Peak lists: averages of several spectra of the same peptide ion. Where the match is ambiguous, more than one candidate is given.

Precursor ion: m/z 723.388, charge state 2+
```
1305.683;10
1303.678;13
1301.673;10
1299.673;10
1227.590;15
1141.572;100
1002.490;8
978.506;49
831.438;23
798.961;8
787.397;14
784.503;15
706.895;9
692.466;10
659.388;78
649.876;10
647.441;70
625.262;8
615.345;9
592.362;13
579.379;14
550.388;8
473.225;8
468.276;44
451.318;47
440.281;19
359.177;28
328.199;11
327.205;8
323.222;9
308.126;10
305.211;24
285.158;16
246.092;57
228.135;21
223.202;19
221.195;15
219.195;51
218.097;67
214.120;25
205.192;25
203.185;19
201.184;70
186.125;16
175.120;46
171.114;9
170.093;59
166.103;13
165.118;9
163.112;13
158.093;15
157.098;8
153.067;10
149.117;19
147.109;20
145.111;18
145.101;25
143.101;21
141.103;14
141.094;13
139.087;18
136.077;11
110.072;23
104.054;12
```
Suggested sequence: (itraq8)-YFGDGTGVGLR (prob. 0.99)
Formula: C58[13C]7H100N17[15N]O19
Matched intensity: 26%
Backbone bonds with an ion: 5 of 10
Order taken from the database: G3-D4, G5-G7, V8-L10
Fragment ions:
  136.077 Imm-Y
  158.093 y(1)-NH3
  175.120 y(1)
  214.120 int(GVG)
  305.211 tag ion
  327.205 int(GVGL)
  328.199 y(3)-NH3
  440.281 a(1)
  468.276 b(1)
  615.345 b(2)
  659.388 y(7)
  787.397 b(4)
  831.438 y(9)
  978.506 y(10)
  1002.490 b(7)

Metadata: The sample was prepared from Escherichia coli. The fragments were produced by HCD.